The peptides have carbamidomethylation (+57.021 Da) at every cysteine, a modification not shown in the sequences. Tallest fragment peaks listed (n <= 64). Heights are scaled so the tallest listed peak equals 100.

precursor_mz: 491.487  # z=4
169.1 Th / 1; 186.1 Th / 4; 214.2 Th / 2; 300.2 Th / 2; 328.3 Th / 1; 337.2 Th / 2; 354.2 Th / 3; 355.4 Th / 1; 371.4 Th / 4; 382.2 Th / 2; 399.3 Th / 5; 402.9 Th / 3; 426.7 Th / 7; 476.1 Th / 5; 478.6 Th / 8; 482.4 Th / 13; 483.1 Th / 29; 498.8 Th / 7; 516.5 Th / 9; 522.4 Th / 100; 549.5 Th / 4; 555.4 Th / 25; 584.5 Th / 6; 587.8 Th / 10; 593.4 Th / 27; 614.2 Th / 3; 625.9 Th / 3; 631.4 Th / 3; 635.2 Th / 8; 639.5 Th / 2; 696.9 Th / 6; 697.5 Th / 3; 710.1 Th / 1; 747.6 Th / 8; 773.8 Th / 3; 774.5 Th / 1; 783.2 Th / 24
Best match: ANNVATDANHSYTSRVDK
Confidence: 0.99
Could also be: n/a
PTMs: none | Chemical formula: C80H127N27O31 | Backbone bonds with an ion: 6 of 17 | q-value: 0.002 | From protein: UPF0478 protein SAV1739 (SAV1739, Q99TC5) | Position in protein: 146-163 | Species: Staphylococcus aureus | Residues whose order the peaks leave open: A1-N2, A8-K18
What each peak is: 639.5 is y11²⁺; 696.9 is y12²⁺ +D; 747.6 is y13²⁺ +T; 783.2 is y14²⁺ +A; 522.4 is y14³⁺; 555.4 is y15³⁺ +V; 593.4 is y16³⁺ +N; 186.1 is b2 +AN; 300.2 is b3 +N; 399.3 is b4 +V; 516.5 is y14-H2O³⁺; 382.2 is b4-NH3

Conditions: Biological source: Staphylococcus aureus subsp. aureus str. Newman. Sample conditions: strain: Newman; material: cells; medium: chemically defined medium without methionine; treatment: methionine addition after methionine deprivation; dose: 10 mM methionine. The proteins underwent trypsin digestion. MS2 resolution: low (0.5 m/z tolerance).